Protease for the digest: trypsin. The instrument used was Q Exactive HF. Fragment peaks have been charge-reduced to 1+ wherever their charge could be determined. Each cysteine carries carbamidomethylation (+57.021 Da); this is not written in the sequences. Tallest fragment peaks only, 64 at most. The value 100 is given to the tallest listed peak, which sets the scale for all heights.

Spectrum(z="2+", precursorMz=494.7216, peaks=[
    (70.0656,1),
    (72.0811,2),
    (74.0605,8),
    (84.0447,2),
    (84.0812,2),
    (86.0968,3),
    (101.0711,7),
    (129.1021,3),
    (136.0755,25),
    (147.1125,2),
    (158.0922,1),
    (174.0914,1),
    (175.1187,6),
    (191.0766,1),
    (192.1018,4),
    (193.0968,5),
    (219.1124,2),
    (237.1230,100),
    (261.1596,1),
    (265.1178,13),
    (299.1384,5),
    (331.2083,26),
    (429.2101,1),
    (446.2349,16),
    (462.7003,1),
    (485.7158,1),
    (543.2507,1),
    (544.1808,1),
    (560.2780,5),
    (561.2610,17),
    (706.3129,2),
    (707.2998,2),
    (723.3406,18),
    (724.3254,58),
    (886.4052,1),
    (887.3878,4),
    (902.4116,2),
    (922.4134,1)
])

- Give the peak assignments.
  [(175.12, "y1"), (331.21, "y3"), (446.23, "y4"), (561.26, "y5"), (724.33, "y6"), (887.39, "y7"), (265.12, "b2"), (158.09, "y1-NH3"), (429.21, "y4-NH3"), (543.25, "y5-H2O"), (706.31, "y6-H2O"), (707.30, "y6-NH3"), (74.06, "a1"), (237.12, "a2"), (485.72, "p-H2O^2+"), (72.08, "imm V"), (136.08, "imm Y")]

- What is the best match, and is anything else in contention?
  TYYN[Deamidated]DGVR 0.98

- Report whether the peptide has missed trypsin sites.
  It has none.

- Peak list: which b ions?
  b2.